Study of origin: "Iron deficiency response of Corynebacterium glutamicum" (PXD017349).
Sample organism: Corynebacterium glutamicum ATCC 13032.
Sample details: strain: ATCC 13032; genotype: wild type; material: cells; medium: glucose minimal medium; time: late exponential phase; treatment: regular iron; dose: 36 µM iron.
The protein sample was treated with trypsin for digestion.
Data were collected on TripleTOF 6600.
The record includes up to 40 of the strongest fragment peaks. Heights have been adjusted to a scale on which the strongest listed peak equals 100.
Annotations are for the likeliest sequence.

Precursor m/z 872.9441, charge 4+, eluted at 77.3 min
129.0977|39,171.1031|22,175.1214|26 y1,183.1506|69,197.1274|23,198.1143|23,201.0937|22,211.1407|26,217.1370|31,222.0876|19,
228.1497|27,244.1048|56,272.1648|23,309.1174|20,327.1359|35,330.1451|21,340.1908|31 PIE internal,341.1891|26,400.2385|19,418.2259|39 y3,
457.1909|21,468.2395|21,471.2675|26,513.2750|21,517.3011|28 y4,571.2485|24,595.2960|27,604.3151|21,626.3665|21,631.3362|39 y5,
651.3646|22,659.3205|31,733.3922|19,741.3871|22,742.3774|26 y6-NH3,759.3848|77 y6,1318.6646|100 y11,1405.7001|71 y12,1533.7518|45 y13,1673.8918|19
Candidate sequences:
#1 DKAIAFAEENNVPIEQSVKSPFSIDQNVWGR (0.60)